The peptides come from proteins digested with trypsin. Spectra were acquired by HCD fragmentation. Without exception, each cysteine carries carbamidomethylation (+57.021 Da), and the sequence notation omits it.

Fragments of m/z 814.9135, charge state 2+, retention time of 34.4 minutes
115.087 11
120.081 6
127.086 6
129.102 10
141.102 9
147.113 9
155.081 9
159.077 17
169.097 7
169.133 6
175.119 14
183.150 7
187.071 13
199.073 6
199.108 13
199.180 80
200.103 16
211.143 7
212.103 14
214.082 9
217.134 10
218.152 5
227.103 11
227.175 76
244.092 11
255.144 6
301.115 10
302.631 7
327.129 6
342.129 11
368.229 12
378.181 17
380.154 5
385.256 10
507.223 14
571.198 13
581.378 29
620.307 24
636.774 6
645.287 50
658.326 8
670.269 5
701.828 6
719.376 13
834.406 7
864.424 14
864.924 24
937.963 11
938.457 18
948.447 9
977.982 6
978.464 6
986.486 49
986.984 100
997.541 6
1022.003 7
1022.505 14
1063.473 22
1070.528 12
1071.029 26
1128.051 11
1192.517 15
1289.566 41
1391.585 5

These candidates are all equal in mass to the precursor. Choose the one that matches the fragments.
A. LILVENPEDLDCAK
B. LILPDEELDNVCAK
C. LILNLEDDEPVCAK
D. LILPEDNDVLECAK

It is D, LILPEDNDVLECAK. Ion types: b and y; matched: 7 for A, 9 for B, 7 for C and 14 for D.

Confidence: near certain, 99%
Peak identities:
y1-18	129.102
y1	147.113
a2	199.180
y2	218.152
b2	227.175
int PED	342.129
y3	378.181
y4	507.223
int PEDND	571.198
y5	620.307
y11-17(2+)	636.774
y11(2+)	645.287
int PEDNDV	670.269
y12(2+)	701.828
y6	719.376
y7	834.406
y8	948.447
y9	1063.473
y10	1192.517
y11	1289.566
Apparently also in the isolation window: DAGGPAPFGCELRDETGEPVPIR [z=3] - y1 175.119, b2 187.071, b3 244.092, b4 301.115, y3 385.256, y5 581.378